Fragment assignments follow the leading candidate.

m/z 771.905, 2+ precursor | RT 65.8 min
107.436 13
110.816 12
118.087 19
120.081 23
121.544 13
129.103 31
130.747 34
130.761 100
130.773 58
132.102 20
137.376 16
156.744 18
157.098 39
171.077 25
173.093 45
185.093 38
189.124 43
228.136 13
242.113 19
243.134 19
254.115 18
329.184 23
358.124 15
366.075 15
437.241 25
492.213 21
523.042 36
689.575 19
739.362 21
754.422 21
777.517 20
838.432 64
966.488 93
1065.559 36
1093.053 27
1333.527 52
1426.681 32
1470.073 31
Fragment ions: 118.087 [y1+] | 157.098 [a2+] | 185.093 [b2+] | 189.124 [y2+] | 329.184 [internal-INT] | 437.241 [internal-PPEI] | 739.362 [b7+] | 838.432 [b8+] | 966.488 [b9+] | 1065.559 [b10+]
Proposed peptides:
1) SPPEINTVQVTSTAV: 99%
Molecular formula: C66H111N17O25 | Backbone bonds with an ion: 7 of 14 | Measured neutral mass: 1541.795 Da

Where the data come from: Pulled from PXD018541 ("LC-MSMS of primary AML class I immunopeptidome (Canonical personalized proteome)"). The sample was sourced from Homo sapiens. Conditions of this sample: material: leukemic blasts; clinical group: acute myeloid leukemia; extract: MHC class I peptides. Enzyme: none (no digestion step). Spectra were acquired on Q Exactive HF.